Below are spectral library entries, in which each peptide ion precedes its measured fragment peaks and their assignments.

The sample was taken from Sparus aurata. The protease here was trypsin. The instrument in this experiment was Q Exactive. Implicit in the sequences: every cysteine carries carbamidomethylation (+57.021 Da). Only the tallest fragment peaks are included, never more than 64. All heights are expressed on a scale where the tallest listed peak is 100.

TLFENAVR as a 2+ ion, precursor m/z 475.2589
Masse 70.066, Int. 5
Masse 72.081, Int. 6 [V immonium]
Masse 74.741, Int. 4
Masse 84.045, Int. 4 [E-H2O immonium]
Masse 84.742, Int. 4
Masse 86.097, Int. 25 [L/I immonium]
Masse 86.099, Int. 6
Masse 87.357, Int. 6
Masse 89.540, Int. 4
Masse 94.576, Int. 4
Masse 101.071, Int. 12
Masse 119.272, Int. 4
Masse 120.081, Int. 30 [F immonium]
Masse 143.117, Int. 5
Masse 144.408, Int. 4
Masse 165.096, Int. 4
Masse 175.118, Int. 9 [y1]
Masse 187.135, Int. 6
Masse 187.144, Int. 100 [a2]
Masse 187.948, Int. 5
Masse 202.886, Int. 6
Masse 215.139, Int. 15 [b2]
Masse 233.029, Int. 5
Masse 277.118, Int. 6 [int(FE)]
Masse 278.574, Int. 5
Masse 282.989, Int. 5
Masse 283.046, Int. 4
Masse 284.304, Int. 5
Masse 326.857, Int. 5
Masse 409.388, Int. 6
Masse 426.021, Int. 5
Masse 438.987, Int. 4
Masse 439.709, Int. 5
Masse 442.241, Int. 4 [y4-NH3]
Masse 459.265, Int. 16 [y4]
Masse 588.309, Int. 16 [y5]
Masse 612.029, Int. 5
Masse 718.348, Int. 6 [y6-NH3]
Masse 735.376, Int. 27 [y6]
Masse 761.437, Int. 5
Masse 786.207, Int. 6
Masse 835.406, Int. 5
How sure: almost certain

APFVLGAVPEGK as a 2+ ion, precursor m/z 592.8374
Masse 86.097, Int. 5 [L/I immonium]
Masse 87.594, Int. 3
Masse 92.490, Int. 8
Masse 95.218, Int. 3
Masse 101.703, Int. 4
Masse 110.558, Int. 4
Masse 120.081, Int. 32 [F immonium]
Masse 121.864, Int. 4
Masse 129.102, Int. 5 [y1-H2O]
Masse 129.275, Int. 3
Masse 129.370, Int. 3
Masse 132.965, Int. 3
Masse 141.102, Int. 19 [a2]
Masse 147.112, Int. 4 [y1]
Masse 153.734, Int. 3
Masse 169.097, Int. 24 [b2]
Masse 182.377, Int. 3
Masse 186.123, Int. 5 [y2-H2O]
Masse 196.553, Int. 4
Masse 204.134, Int. 17 [y2]
Masse 217.133, Int. 19 [int(PF-CO)]
Masse 219.149, Int. 12
Masse 227.102, Int. 7 [int(PE)]
Masse 245.128, Int. 28 [int(PF)]
Masse 284.124, Int. 4 [int(PEG)]
Masse 302.134, Int. 4
Masse 315.822, Int. 4
Masse 316.165, Int. 23 [b3]
Masse 333.176, Int. 5 [y3]
Masse 344.196, Int. 17 [int(PFV)]
Masse 387.238, Int. 10 [a4]
Masse 412.219, Int. 6 [y4-H2O]
Masse 415.233, Int. 13 [b4]
Masse 430.229, Int. 100 [y4]
Masse 457.280, Int. 4 [int(PFVL)]
Masse 488.285, Int. 4
Masse 498.173, Int. 3
Masse 529.296, Int. 5 [y5]
Masse 600.334, Int. 4 [y6]
Masse 657.355, Int. 24 [y7]
Masse 706.136, Int. 4
Masse 770.437, Int. 17 [y8]
Masse 820.396, Int. 4
Masse 869.506, Int. 4 [y9]
Masse 946.278, Int. 4
Masse 1056.575, Int. 4
How sure: almost certain

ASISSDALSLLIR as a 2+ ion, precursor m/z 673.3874
Masse 107.879, Int. 41
Masse 118.564, Int. 33
Masse 127.402, Int. 32
Masse 128.950, Int. 34
Masse 136.577, Int. 37
Masse 140.721, Int. 41
Masse 151.859, Int. 32
Masse 158.207, Int. 34
Masse 175.119, Int. 45 [y1]
Masse 201.122, Int. 50
Masse 230.879, Int. 36
Masse 348.868, Int. 38
Masse 442.236, Int. 63
Masse 443.196, Int. 42
Masse 467.591, Int. 41
Masse 490.657, Int. 40
Masse 498.561, Int. 44
Masse 594.983, Int. 39
Masse 601.402, Int. 71 [y5]
Masse 785.523, Int. 79 [y7]
Masse 789.030, Int. 53
Masse 816.205, Int. 41
Masse 900.547, Int. 74 [y8]
Masse 915.246, Int. 49
Masse 987.577, Int. 100 [y9]
Masse 1074.607, Int. 95 [y10]
Masse 1077.156, Int. 48
How sure: almost certain